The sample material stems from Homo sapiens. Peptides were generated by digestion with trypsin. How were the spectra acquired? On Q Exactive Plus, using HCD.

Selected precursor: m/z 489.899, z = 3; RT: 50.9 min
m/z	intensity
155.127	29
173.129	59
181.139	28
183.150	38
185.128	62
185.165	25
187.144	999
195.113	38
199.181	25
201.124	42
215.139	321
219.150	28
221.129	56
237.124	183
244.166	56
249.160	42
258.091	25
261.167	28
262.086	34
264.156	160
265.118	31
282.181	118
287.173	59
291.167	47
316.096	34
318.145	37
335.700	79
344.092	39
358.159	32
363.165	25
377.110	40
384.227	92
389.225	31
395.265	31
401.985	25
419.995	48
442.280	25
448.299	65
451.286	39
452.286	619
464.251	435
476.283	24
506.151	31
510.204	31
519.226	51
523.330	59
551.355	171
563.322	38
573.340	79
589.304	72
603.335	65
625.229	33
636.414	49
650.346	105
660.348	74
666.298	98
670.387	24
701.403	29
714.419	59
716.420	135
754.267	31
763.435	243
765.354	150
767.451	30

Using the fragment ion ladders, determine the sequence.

The precursor's neutral mass is 1466.675 Da, given m/z 489.899 and charge 3+.

The y series is read from the C-terminus and starts from water plus a proton (19.018):
y1 185.128: +166.110 = R(+10.01)
y2 282.181: +97.053 = P
y3 395.265: +113.084 = L/I
y4 452.286: +57.021 = G
y5 551.355: +99.069 = V
y6 714.419: +163.064 = Y
How far from the last y ion to MH+? 753.26 = an open gap

b series, read from the N-terminus, starting from a proton (1.007):
b? 363.165: +362.158 = an open gap
b? 510.204: +147.039 = M(+15.99)
b? 625.229: +115.025 = D
b? 754.267: +129.038 = E

Putting the steps together: {362.158}M[Oxidation]DEYVGLPR[Label:13C(6)15N(4)]. This is not a full sequence. Each L may be isoleucine.

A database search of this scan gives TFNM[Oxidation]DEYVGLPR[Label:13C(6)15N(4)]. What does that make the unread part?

TFN accounts for the 362.158 gap (calc. 362.159).
Whole peptide: calculated 1466.674 Da, measured 1466.675.

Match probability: 99%
Annotated peaks:
185.13  y1
221.13  a2
282.18  y2
363.17  b3
377.11  int NM[Oxidation]D
395.27  y3
452.29  y4
510.20  b4
551.36  y5
625.23  b5
714.42  y6
754.27  b6